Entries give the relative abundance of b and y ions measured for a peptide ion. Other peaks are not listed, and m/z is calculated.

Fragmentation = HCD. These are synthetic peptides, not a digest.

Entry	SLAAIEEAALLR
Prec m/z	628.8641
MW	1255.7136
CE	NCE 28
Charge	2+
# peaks
175.12 (int. 7) = y1
201.12 (int. 42) = b2
272.16 (int. 53) = b3
288.20 (int. 9) = y2
343.20 (int. 51) = b4
401.23 (int. 1) = y7^2+
401.29 (int. 10) = y3
456.28 (int. 11) = b5
457.77 (int. 8) = y8^2+
472.32 (int. 14) = y4
493.29 (int. 1) = y9^2+
528.81 (int. 3) = y10^2+
543.36 (int. 20) = y5
585.32 (int. 3) = b6
672.40 (int. 34) = y6
714.37 (int. 2) = b7
785.40 (int. 2) = b8
801.45 (int. 100) = y7
856.44 (int. 2) = b9
914.53 (int. 57) = y8
969.53 (int. 1) = b10
985.57 (int. 39) = y9
1056.60 (int. 42) = y10
//

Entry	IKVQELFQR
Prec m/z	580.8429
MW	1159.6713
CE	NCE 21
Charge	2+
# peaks
175.12 (int. 6) = y1
242.19 (int. 44) = b2
303.18 (int. 3) = y2
341.25 (int. 11) = b3
450.25 (int. 8) = y3
460.25 (int. 3) = y7^2+
469.31 (int. 3) = b4
524.30 (int. 31) = y8^2+
563.33 (int. 15) = y4
598.36 (int. 7) = b5
692.37 (int. 14) = y5
711.44 (int. 5) = b6
820.43 (int. 38) = y6
858.51 (int. 5) = b7
919.50 (int. 100) = y7
986.57 (int. 5) = b8
//

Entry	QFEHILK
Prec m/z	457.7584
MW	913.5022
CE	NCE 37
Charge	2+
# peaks
147.11 (int. 100) = y1
255.67 (int. 7) = y4^2+
260.20 (int. 52) = y2
276.13 (int. 4) = b2
373.28 (int. 19) = y3
405.18 (int. 4) = b3
510.34 (int. 16) = y4
542.24 (int. 8) = b4
639.38 (int. 12) = y5
655.32 (int. 3) = b5
786.45 (int. 6) = y6
//

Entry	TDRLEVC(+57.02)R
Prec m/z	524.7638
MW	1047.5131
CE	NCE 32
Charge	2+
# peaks
175.12 (int. 41) = y1
217.08 (int. 7) = b2
335.15 (int. 8) = y2
373.18 (int. 12) = b3
416.73 (int. 100) = y6^2+
434.22 (int. 18) = y3
563.26 (int. 15) = y4
615.31 (int. 22) = b5
676.34 (int. 29) = y5
714.38 (int. 14) = b6
874.41 (int. 17) = b7
//

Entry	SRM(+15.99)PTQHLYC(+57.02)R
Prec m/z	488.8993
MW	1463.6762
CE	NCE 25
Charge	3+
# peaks
175.12 (int. 1) = y1
335.15 (int. 1) = y2
359.17 (int. 1) = b6^2+
374.68 (int. 4) = y5^2+
391.18 (int. 1) = b3
427.70 (int. 6) = b7^2+
484.24 (int. 4) = b8^2+
488.23 (int. 8) = b4
489.23 (int. 100) = y7^2+
498.21 (int. 9) = y3
537.76 (int. 1) = y8^2+
589.28 (int. 1) = b5
611.30 (int. 7) = y4
717.33 (int. 3) = b6
748.36 (int. 3) = y5
854.39 (int. 1) = b7
//

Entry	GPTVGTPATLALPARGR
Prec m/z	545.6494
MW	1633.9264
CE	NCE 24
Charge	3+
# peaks
155.08 (int. 6) = b2
175.12 (int. 1) = y1
256.13 (int. 11) = b3
355.20 (int. 5) = b4
412.22 (int. 1) = b5
513.27 (int. 3) = b6
556.33 (int. 1) = y5
561.84 (int. 26) = y11^2+
612.36 (int. 15) = y12^2+
640.88 (int. 100) = y13^2+
690.41 (int. 29) = y14^2+
740.93 (int. 23) = y15^2+
//

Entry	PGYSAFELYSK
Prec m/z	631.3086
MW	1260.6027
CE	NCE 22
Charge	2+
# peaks
147.11 (int. 35) = y1
155.08 (int. 95) = b2
234.14 (int. 43) = y2
318.14 (int. 74) = b3
397.21 (int. 43) = y3
405.18 (int. 41) = b4
476.21 (int. 61) = b5
510.29 (int. 25) = y4
554.27 (int. 30) = y9^2+
623.28 (int. 32) = b6
639.33 (int. 47) = y5
752.33 (int. 28) = b7
786.40 (int. 89) = y6
857.44 (int. 68) = y7
865.41 (int. 31) = b8
944.47 (int. 97) = y8
1028.47 (int. 23) = b9
1107.54 (int. 91) = y9
1164.56 (int. 100) = y10
//

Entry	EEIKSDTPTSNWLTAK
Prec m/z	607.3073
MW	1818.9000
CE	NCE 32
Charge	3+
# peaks
147.11 (int. 31) = y1
218.15 (int. 27) = y2
259.09 (int. 30) = b2
319.20 (int. 57) = y3
372.18 (int. 4) = b3
432.28 (int. 40) = y4
450.72 (int. 3) = b8^2+
500.27 (int. 10) = b4
501.24 (int. 8) = b9^2+
509.27 (int. 44) = y9^2+
544.76 (int. 3) = b10^2+
587.30 (int. 3) = b5
618.36 (int. 46) = y5
702.33 (int. 16) = b6
724.87 (int. 4) = y13^2+
732.40 (int. 43) = y6
803.38 (int. 30) = b7
819.44 (int. 100) = y7
920.48 (int. 53) = y8
1017.54 (int. 31) = y9
1202.55 (int. 5) = b11
1320.64 (int. 3) = y12
//

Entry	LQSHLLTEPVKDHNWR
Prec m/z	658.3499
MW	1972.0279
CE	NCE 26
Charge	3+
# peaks
175.12 (int. 3) = y1
242.15 (int. 33) = b2
306.65 (int. 4) = y4^2+
329.18 (int. 5) = b3
428.21 (int. 12) = y6^2+
466.24 (int. 6) = b4
526.28 (int. 45) = y8^2+
579.32 (int. 11) = b5
612.30 (int. 18) = y4
641.32 (int. 21) = y10^2+
681.37 (int. 10) = b12^2+
697.86 (int. 35) = y11^2+
727.33 (int. 21) = y5
754.40 (int. 35) = y12^2+
806.93 (int. 9) = b14^2+
822.93 (int. 25) = y13^2+
855.42 (int. 15) = y6
866.45 (int. 100) = y14^2+
922.50 (int. 19) = b8
930.48 (int. 11) = y15^2+
1051.54 (int. 10) = y8
1118.62 (int. 5) = b10
//

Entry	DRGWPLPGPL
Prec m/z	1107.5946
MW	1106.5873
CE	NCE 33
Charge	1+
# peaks
132.10 (int. 4) = y1
229.15 (int. 37) = y2
272.14 (int. 10) = b2
286.18 (int. 10) = y3
383.23 (int. 99) = y4
515.24 (int. 17) = b4
593.37 (int. 25) = y6
725.37 (int. 29) = b6
779.45 (int. 8) = y7
879.45 (int. 12) = b8
976.50 (int. 7) = b9
992.57 (int. 100) = y9
//

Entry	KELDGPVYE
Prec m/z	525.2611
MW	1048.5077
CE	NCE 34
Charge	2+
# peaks
148.06 (int. 74) = y1
258.14 (int. 4) = b2
272.14 (int. 1) = b5^2+
311.12 (int. 100) = y2
320.67 (int. 5) = b6^2+
371.23 (int. 8) = b3
410.19 (int. 1) = y3
451.73 (int. 1) = b8^2+
486.26 (int. 12) = b4
507.24 (int. 1) = y4
543.28 (int. 22) = b5
564.27 (int. 1) = y5
640.33 (int. 3) = b6
739.40 (int. 47) = b7
902.46 (int. 6) = b8
//

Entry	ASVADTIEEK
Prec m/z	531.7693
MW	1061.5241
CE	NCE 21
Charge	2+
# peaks
147.11 (int. 7) = y1
159.08 (int. 25) = b2
258.14 (int. 19) = b3
276.16 (int. 6) = y2
329.18 (int. 19) = b4
405.20 (int. 6) = y3
444.21 (int. 10) = b5
452.73 (int. 60) = y8^2+
496.25 (int. 15) = y9^2+
518.28 (int. 8) = y4
619.33 (int. 14) = y5
734.36 (int. 48) = y6
787.38 (int. 6) = b8
805.39 (int. 100) = y7
904.46 (int. 33) = y8
916.43 (int. 3) = b9
991.49 (int. 6) = y9
//